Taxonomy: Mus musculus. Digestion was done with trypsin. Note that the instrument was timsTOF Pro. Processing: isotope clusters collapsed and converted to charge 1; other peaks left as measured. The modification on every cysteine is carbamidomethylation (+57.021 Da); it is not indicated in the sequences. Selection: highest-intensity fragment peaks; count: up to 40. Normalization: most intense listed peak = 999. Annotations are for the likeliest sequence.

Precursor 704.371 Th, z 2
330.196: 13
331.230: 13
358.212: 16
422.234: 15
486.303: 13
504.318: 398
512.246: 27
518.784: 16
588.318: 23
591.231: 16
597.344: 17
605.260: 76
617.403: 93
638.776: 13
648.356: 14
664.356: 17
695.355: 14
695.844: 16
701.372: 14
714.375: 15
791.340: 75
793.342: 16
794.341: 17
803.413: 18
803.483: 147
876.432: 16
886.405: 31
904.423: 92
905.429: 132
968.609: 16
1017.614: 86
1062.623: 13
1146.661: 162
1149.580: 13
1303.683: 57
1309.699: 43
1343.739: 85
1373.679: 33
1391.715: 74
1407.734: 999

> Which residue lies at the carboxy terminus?
K, that is, lysine.

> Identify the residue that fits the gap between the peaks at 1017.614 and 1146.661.
The separation is 129.047, consistent with glutamate (E) at residue mass 129.043.

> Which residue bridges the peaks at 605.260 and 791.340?
The separation is 186.080, consistent with tryptophan (W) at residue mass 186.079.

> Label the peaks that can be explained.
* 1407.734 = parent
* 504.318 = y(4)
* 1146.661 = y(8)
* 803.483 = y(6)
* 617.403 = y(5)
* 904.423 = b(6)
* 1017.614 = y(7)
* 605.260 = b(4)
* 791.340 = b(5)
* 886.405 = b(6)-H2O
* 358.212 = int IPF
* 876.432 = a(6)

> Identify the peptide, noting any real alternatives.
- NM(ox)EK(hib)WIPFLK	strong, 90%

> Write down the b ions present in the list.
b4, b5 and b6.

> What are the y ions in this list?
y4, y5, y6, y7 and y8.

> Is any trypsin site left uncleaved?
Zero.